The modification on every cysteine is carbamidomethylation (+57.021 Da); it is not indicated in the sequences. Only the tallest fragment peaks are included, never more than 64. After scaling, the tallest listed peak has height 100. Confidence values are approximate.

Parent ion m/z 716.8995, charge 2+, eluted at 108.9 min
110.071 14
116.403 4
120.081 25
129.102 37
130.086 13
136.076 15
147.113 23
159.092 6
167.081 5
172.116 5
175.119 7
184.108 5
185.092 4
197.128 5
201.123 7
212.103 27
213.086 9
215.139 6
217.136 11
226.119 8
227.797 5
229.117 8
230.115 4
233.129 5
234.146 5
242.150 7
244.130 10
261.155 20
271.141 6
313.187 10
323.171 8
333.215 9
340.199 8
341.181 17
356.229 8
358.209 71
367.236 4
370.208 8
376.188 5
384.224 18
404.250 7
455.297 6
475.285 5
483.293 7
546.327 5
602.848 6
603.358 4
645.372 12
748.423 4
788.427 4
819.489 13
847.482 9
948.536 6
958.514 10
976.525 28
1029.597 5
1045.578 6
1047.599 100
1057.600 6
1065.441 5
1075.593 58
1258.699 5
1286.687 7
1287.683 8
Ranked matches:
  LDFLRPFSVPNK	99%
Modified residues: none | Molecular formula: C68H105N17O17 | Error: -2.1 ppm | Matched intensity: 66% | Cleavages seen: 7 of 11 | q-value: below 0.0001 | Protein match: Proteasome subunit beta type-7 (Psmb7, P70195) | Position in protein: 226-237 | Measured neutral mass: 1431.784 Da | Residues the ladder does not order: L1-D2, L4-R5, P6-S8
Matched peaks:
| m/z | ion |
|---|---|
| 120.08 | Imm-F |
| 129.10 | y1-H2O |
| 130.09 | y1-NH3 |
| 147.11 | y1 |
| 184.11 | internal PN-CO |
| 197.13 | internal VP |
| 201.12 | a2 |
| 212.10 | internal PN |
| 229.12 | b2 |
| 244.13 | y2-NH3 |
| 261.16 | y2 |
| 340.20 | y3-H2O |
| 341.18 | y3-NH3 |
| 358.21 | y3 |
| 376.19 | b3 |
| 602.85 | y10++ |
| 645.37 | b5 |
| 788.43 | y7 |
| 948.54 | a8 |
| 958.51 | b8-H2O |
| 976.53 | b8 |
| 1047.60 | a9 |
| 1075.59 | b9 |
| 1258.70 | a11 |
| 1286.69 | b11 |
| 1287.68 | b11 isotope |

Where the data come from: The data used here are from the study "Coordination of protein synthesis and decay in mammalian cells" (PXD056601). Organism of origin: Mus musculus. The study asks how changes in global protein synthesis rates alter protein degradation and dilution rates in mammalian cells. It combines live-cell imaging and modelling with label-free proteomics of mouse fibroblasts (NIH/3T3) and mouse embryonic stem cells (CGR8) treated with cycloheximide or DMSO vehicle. Enzyme used for proteolysis: trypsin. Instrument and fragmentation method: Orbitrap Exploris 480, HCD.